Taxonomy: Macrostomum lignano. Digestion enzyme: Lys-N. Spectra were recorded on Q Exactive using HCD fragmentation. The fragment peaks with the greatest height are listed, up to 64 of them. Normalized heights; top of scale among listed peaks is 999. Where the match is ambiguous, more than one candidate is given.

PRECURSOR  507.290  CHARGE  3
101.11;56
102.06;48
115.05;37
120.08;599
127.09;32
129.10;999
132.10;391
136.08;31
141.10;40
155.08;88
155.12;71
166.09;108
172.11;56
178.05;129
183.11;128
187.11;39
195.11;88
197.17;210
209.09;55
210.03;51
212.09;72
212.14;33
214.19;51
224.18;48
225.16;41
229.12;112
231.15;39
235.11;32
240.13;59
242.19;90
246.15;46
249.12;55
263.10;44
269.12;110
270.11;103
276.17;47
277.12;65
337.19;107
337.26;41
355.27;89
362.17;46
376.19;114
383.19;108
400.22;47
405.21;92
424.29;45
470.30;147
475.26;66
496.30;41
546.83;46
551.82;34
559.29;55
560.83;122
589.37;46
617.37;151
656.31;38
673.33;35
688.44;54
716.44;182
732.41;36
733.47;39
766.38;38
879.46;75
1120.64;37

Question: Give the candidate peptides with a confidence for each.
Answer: KIIDFVKFEPGNL
Confidence: 0.99

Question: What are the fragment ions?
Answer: 101.11: a1; 102.06: E immonium; 120.08: F immonium; 132.10: y1; 214.19: a2; 224.18: b2-H2O; 225.16: b2-NH3; 229.12: y2-NH3; 242.19: b2; 246.15: y2; 269.12: internal PGN; 337.26: b3-H2O; 355.27: b3; 362.17: internal DFV; 376.19: internal IDF; 383.19: y4-NH3; 400.22: y4; 405.21: internal KFE; 470.30: b4; 475.26: internal IDFV; 496.30: b8^2; 551.82: b9-H2O^2; 560.83: b9^2; 589.37: a5; 617.37: b5; 688.44: a6; 716.44: b6; 1120.64: b9

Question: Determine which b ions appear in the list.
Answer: b2, b3, b4, b5, b6, b8 and b9.